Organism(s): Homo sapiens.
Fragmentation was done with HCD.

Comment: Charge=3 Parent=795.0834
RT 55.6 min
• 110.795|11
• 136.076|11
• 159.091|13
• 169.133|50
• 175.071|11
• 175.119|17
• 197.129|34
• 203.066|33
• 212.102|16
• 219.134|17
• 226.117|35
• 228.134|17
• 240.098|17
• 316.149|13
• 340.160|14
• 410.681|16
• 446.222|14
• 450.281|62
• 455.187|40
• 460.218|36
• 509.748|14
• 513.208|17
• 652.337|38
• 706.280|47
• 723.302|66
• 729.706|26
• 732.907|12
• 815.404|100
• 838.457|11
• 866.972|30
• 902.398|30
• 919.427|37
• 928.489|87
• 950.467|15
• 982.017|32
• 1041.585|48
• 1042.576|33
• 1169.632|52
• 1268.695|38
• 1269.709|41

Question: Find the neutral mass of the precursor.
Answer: Neutral mass: 2382.228 Da; formula: (m/z − 1.00728) × 3.

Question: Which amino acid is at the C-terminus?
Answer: Residue: arginine (R).

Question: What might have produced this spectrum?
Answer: PVPQNDGPNPVVQIIYSDKFR, probability 99%

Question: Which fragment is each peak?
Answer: Imm-Y = 136.08; a2 = 169.13; internal-SD-CO = 175.07; y1 = 175.12; b2 = 197.13; internal-SD = 203.07; internal-PN = 212.10; internal-PQ = 226.12; internal-VQ = 228.13; internal-PQN = 340.16; y3 = 450.28; internal-PQND = 455.19; y5 = 652.34; y19+++ = 729.71; y12++ = 732.91; y6 = 815.40; y14++ = 838.46; y15++ = 866.97; b9-NH3 = 902.40; b9 = 919.43; y7 = 928.49; y8 = 1041.59; y9 = 1169.63; y10 = 1268.70; y10 iso1 = 1269.71